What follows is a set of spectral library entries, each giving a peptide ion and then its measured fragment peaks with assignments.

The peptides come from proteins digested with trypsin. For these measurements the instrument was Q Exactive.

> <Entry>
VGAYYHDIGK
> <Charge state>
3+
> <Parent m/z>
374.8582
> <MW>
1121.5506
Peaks
732.366(7%) "y6"
707.280(2%)
619.913(1%)
590.427(1%)
586.262(2%)
579.306(1%)
579.218(6%) "internal YYHD"
575.005(12%)
573.008(10%)
569.308(14%) "y5"
552.318(2%)
532.273(6%)
529.247(1%)
464.191(1%) "internal YYH"
443.112(3%)
432.245(9%) "y4"
416.157(18%) "internal YHD"
407.228(1%)
403.227(2%)
398.148(1%)
366.689(2%) "y6++"
366.177(5%) "internal HDI"
359.065(1%)
358.069(7%)
357.066(1%)
356.070(2%)
351.157(1%)
348.166(3%)
346.915(1%)
317.218(10%) "y3"
301.131(9%) "internal YH"
299.139(5%)
292.129(1%) "internal GAY"
289.005(4%)
288.204(18%)
286.009(3%)
285.156(5%) "y5++"
284.102(2%)
253.094(22%) "internal HD"
251.037(1%)
207.113(5%)
204.135(18%) "y2"
201.123(2%)
187.144(22%)
187.108(1%) "y2-NH3"
186.123(3%) "y2-H2O"
175.119(7%)
167.081(1%)
166.061(1%)
158.093(1%)
157.097(5%) "b2"
147.113(10%) "y1"
142.123(2%)
141.102(1%)
136.076(100%) "imm(Y)"
132.081(1%)
130.086(10%) "y1-NH3"
129.103(19%) "a2"
129.066(3%) "internal GA"
120.081(1%)
119.049(2%)
110.072(22%) "imm(H)"
101.070(13%) "internal GA-CO"
//
Assignment confidence: 99%

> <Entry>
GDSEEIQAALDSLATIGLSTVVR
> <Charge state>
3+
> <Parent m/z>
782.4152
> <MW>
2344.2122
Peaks
1933.069(3%)
1016.619(15%) "y10"
998.589(3%) "y10-H2O"
945.569(21%) "y9"
901.390(4%) "b9"
844.522(22%) "y8"
830.360(4%) "b8"
731.442(100%) "y7"
713.437(3%) "y7-H2O"
674.416(18%) "y6"
631.254(2%) "b6"
586.247(4%)
561.337(19%) "y5"
541.273(2%)
518.173(3%) "b5"
516.513(2%)
511.503(2%)
500.162(5%) "b5-H2O"
474.305(11%) "y4"
442.992(6%)
384.225(3%) "internal IQAA"
373.253(2%) "y3"
371.120(4%) "b4-H2O"
346.124(5%) "internal SEE"
341.185(2%)
325.187(2%)
323.169(2%)
316.150(5%) "internal LDS"
300.156(2%) "internal ALD"
298.140(7%) "internal LDS-H2O"
296.157(2%)
274.187(2%) "y2"
270.146(2%)
268.168(3%)
265.056(2%)
260.089(2%) "b3"
257.162(3%) "y2-NH3"
254.149(2%)
243.132(2%) "internal EI"
242.150(2%) "internal IQ"
242.078(2%) "b3-H2O"
240.170(2%)
229.119(2%) "internal LD"
217.082(8%) "internal SE"
215.140(3%) "internal TI"
203.064(2%) "internal DS"
201.123(3%) "internal SL"
199.071(4%) "internal SE-H2O"
197.860(2%)
197.129(2%) "internal TI-H2O"
189.087(2%) "internal ST"
187.144(11%) "internal TI-CO"
175.120(14%) "y1"
173.128(2%) "internal SL-CO"
167.924(2%)
144.499(2%)
143.119(2%)
101.071(3%) "imm(Q)"
//
Assignment confidence: 99%